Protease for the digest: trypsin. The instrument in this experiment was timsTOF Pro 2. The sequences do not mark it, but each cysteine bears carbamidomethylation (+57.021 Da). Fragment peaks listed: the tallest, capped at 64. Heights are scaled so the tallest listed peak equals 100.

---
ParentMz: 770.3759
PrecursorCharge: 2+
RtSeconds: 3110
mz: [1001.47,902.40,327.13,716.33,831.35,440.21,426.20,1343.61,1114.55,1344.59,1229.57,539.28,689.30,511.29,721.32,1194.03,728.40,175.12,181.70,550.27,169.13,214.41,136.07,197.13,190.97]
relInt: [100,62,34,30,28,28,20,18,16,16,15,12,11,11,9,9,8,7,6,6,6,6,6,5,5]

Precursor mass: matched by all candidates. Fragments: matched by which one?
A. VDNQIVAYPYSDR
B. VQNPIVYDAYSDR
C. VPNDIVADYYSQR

C fits best. Matches among the b and y ions: 1 for A, 1 for B and 11 for C.

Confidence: 0.99
Assigned peaks:
Imm-Y: 136.07
a2: 169.13
y1: 175.12
b2: 197.13
int PND: 327.13
b4: 426.20
int PNDI: 440.21
a5: 511.29
b5: 539.28
y5: 716.33
y6: 831.35
y7: 902.40
y8: 1001.47
y9: 1114.55
y10: 1229.57
y11: 1343.61